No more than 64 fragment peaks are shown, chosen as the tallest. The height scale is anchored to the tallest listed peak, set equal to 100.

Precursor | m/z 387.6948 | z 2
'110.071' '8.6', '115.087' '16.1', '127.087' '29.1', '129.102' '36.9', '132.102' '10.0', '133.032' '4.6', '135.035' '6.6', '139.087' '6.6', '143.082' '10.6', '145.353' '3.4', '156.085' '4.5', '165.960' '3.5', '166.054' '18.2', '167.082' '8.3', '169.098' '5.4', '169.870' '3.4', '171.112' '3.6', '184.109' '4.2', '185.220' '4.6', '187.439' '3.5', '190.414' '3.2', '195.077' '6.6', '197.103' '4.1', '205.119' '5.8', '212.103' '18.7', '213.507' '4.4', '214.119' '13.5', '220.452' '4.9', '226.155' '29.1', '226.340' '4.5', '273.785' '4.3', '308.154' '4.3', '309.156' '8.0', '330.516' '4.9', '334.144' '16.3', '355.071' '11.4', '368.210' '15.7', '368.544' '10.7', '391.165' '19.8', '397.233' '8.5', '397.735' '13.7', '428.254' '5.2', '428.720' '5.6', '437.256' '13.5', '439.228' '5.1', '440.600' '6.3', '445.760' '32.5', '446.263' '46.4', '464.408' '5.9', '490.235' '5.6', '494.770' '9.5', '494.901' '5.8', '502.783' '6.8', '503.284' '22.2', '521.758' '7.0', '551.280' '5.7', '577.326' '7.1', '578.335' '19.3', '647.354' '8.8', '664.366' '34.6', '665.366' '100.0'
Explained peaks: 166.054 y1 +M(+15.99) | 334.144 y3 +PA | 391.165 y4 +G | 490.235 y5 +V | 143.082 b2 +AA | 214.119 b3 +A | 115.087 a2
Peptide call: AAAAVGPAM(+15.99) (prob. 90%)
Mods: oxidation on M9; Molecular formula: C32H55N9O11S; Theoretical neutral mass: 773.3742 Da; Backbone bonds with an ion: 6 of 8; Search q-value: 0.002; Protein: Activating signal cointegrator 1 complex subunit 2 (ASCC2, Q9H1I8); Position in protein: 455-463; Organism: Homo sapiens; Precursor neutral mass: 773.375 Da; Stretches of unproven order: P7-A8

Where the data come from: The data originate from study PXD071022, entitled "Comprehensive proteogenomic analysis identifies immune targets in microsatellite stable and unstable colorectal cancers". The sample was obtained from Homo sapiens. The sample: material: primary tumor tissue (colon); clinical group: colorectal adenocarcinoma; extract: HLA class I peptides (W6/32 immunoprecipitation). Enzyme field: none; sample not digested. Measurements were performed with Orbitrap Ascend as the instrument.